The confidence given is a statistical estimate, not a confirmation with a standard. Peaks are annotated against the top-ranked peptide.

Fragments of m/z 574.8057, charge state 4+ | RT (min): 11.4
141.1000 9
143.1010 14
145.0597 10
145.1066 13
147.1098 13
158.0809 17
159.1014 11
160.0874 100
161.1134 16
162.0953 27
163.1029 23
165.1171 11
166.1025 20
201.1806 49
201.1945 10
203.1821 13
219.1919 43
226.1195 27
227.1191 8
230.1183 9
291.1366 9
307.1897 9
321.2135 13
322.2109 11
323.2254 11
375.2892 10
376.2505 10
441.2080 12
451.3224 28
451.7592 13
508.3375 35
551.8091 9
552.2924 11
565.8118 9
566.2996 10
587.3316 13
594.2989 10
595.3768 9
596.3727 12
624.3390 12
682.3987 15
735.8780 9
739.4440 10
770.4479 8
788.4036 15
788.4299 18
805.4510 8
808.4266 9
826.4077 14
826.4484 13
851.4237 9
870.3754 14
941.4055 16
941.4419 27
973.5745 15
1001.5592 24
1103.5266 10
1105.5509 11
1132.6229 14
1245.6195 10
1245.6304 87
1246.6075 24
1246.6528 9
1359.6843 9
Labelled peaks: y1 = 451.3224; y2 = 508.3375; y3 = 595.3768; y4 = 682.3987; y6 = 826.4484; b1 = 376.2505; b5 = 805.4510; b6^2 = 451.7592; b7 = 1001.5592; b8^2 = 565.8118; b9 = 1245.6304; b11^2 = 735.8780; b14^2 = 851.4237; b5-NH3 = 788.4299; a7 = 973.5745
Candidate: [iTRAQ8plex]-AGSREPVEDPQSGSSGK[iTRAQ8plex], probability 0.99
Mods: an iTRAQ 8-plex tag on the N-terminus and an iTRAQ 8-plex tag on K17
Precursor error: +0.9 ppm
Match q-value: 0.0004
From protein: Leucine-rich repeat flightless-interacting protein 1 (Lrrfip1, Q3UZ39)
Protein positions: 612-628
Precursor neutral mass: 2295.194 Da
Stretches of unproven order: G2-E5, P10-Q11, S12-G13

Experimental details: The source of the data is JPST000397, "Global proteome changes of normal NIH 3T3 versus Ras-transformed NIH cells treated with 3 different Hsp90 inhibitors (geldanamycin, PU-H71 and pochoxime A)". Source organism: Mus musculus. The sample: material: cultured fibroblast cells; time: 24 h treatment; medium: DMEM with 10% fetal bovine serum; mixed in run: normal NIH-3T3 and Ras-transformed NIH-3T3 cells treated with vehicle (DMSO), geldanamycin, PU-H71 or pochoxime A. Digestion enzyme: trypsin. Spectra from TripleTOF 5600.